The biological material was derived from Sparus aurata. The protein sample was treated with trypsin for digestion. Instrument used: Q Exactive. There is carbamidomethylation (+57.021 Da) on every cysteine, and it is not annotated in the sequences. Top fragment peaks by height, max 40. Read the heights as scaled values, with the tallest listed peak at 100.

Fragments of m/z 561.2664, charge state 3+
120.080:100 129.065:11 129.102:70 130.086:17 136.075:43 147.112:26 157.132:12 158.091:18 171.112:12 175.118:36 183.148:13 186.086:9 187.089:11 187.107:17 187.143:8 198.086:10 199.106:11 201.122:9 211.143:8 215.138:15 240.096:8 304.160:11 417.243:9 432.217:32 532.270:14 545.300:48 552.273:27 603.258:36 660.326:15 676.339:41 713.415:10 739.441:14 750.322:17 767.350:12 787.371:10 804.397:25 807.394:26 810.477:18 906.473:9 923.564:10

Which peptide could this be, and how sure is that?
* KTEEDFQQMIQER - 99%

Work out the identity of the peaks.
  175.118 y1
  304.160 y2
  432.217 y3
  545.300 y4
  676.339 y5
  804.397 y6
  603.258 b5
  750.322 b6
  158.091 y1-NH3
  787.371 y6-NH3
  120.080 immonium F
Probably co-isolated: QSVFQDIER (2+), giving y3 417.243, y4 532.270, y5 660.326, y6 807.394